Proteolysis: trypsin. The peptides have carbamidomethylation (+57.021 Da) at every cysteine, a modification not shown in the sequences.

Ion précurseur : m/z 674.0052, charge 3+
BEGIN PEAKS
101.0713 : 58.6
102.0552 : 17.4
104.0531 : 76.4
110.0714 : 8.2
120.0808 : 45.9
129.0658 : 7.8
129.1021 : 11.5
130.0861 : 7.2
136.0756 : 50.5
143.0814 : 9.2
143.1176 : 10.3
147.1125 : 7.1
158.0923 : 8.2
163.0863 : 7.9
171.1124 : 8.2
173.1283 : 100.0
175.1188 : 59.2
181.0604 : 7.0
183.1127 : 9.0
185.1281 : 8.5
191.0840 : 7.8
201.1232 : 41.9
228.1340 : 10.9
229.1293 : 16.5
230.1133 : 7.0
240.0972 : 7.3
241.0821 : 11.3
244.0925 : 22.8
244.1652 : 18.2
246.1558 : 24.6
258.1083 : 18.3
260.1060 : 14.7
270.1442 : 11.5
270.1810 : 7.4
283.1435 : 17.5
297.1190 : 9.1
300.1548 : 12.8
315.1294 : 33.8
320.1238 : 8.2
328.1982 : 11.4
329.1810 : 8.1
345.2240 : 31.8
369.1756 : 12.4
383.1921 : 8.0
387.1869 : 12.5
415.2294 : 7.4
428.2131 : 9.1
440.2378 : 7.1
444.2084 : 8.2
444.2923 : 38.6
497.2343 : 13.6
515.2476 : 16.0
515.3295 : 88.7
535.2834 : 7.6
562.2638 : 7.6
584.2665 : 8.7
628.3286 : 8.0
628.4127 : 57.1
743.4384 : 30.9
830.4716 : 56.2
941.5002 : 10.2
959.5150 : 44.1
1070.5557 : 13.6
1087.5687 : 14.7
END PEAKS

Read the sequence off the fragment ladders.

Precursor m/z = 674.0052, charge = 3+, neutral mass = 2018.994 Da.

y ions, from the C-terminus, starting at water plus a proton (19.018):
y1 175.1188: +156.1010 = R
y2 246.1558: +71.0370 = A
y3 345.2240: +99.0682 = V
y4 444.2923: +99.0683 = V
y5 515.3295: +71.0372 = A
y6 628.4127: +113.0832 = L/I
y7 743.4384: +115.0257 = D
y8 830.4716: +87.0332 = S
y9 959.5150: +129.0434 = E
y10 1087.5687: +128.0537 = Q
How far from the last y ion to MH+? 932.43 = an unread stretch

The b series goes from the N-terminus, and its starting value is a proton (1.007):
b2 201.1232: +200.1159 = a gap that fits L/I + S, or T + V (order open)
b3 329.1810: +128.0578 = Q
b4 444.2084: +115.0274 = D
b5 515.2476: +71.0392 = A
b6 628.3286: +113.0810 = L/I

Given the precursor mass, the b ion at 628.3286 and the y ion at 1087.5687 break bonds that are 305.11 apart: an unread stretch

So far the sequence reads (200.1159 Da)QDAL(305.11 Da)QESDLAVVAR, with masses in place of the unread parts. L stands for leucine or isoleucine, which have the same mass.

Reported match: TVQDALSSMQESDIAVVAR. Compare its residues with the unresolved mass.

Gap 200.1159 -> TV (200.116)
Gap 305.11 -> SSM (305.105)
Peptide mass: 2018.994 Da (calculated).

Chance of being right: 99%
Fragment assignments:
y1: 175.12
y2: 246.16
y3: 345.22
y4: 444.29
y5: 515.33
y6: 628.41
y7: 743.44
y8: 830.47
y9: 959.52
y10: 1087.57
b2: 201.12
b3: 329.18
b4: 444.21
b5: 515.25
b6: 628.33
y1-NH3: 158.09
y2-NH3: 229.13
y3-NH3: 328.20
y9-H2O: 941.50
y10-NH3: 1070.56
y10-H2O^2+: 535.28
b2-H2O: 183.11
b5-H2O: 497.23
a2: 173.13
AV-CO internal: 143.12
AV internal: 171.11
AL internal: 185.13
VQ internal: 228.13
QE-CO internal: 230.11
QE-H2O internal: 240.10
QD internal: 244.09
QE internal: 258.11
MQ internal: 260.11
AVV internal: 270.18
DAL internal: 300.15
QDA internal: 315.13
DALS internal: 387.19
QDAL internal: 428.21
Q immonium: 101.07
E immonium: 102.06
M immonium: 104.05